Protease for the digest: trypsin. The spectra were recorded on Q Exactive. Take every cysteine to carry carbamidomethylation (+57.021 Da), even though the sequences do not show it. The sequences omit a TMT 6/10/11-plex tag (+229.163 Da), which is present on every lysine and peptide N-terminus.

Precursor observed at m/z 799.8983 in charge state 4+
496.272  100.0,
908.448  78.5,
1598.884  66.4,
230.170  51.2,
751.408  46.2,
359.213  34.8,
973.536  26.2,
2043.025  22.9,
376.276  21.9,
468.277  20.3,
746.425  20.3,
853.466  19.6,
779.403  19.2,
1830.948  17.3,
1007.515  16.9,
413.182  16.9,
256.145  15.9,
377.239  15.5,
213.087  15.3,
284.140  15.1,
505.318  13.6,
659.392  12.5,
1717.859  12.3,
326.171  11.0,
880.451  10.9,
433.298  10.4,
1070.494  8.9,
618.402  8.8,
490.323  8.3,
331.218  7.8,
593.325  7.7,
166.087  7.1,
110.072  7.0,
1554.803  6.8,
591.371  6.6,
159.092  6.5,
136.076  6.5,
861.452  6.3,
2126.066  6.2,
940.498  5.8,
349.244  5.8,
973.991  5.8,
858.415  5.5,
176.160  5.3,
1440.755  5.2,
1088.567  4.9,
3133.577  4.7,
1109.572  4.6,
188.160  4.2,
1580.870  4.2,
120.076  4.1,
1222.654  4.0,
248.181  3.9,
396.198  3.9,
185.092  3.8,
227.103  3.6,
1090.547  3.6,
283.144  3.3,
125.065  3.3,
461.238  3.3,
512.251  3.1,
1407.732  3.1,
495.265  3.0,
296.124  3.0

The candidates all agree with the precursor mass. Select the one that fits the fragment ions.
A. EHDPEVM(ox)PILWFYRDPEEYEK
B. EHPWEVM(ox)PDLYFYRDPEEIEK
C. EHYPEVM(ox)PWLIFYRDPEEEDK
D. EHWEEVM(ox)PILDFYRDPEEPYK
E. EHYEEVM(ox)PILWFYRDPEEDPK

Option: B; peptide: EHPWEVM(ox)PDLYFYRDPEEIEK. The b and y ions that match come to 4 for A, 16 for B, 3 for C, 3 for D and 3 for E.

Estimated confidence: 0.99
Peak annotations: 496.272 [b2]; 908.448 [b5]; 230.170 [intact tag]; 751.408 [a4]; 359.213 [b1]; 973.536 [y6]; 2043.025 [y14]; 376.276 [y1]; 468.277 [a2]; 779.403 [b4]; 1830.948 [y12]; 1007.515 [b6]; 413.182 [internal PWE]; 256.145 [internal PW-CO]; 213.087 [internal PD]; 284.140 [internal PW]; 505.318 [y2]; 1717.859 [y11]; 326.171 [internal PDL]; 880.451 [a5]; 618.402 [y3]; 331.218 [a1]; 593.325 [b3]; 110.072 [imm H]; 1554.803 [y10]; 159.092 [imm W]; 136.076 [imm Y]; 2126.066 [y15-CH4SO]; 1088.567 [y7]; 185.092 [internal PD-CO]; 227.103 [internal PE]; 1090.547 [b7-CH4SO]; 512.251 [internal PWEV]; 1407.732 [y9]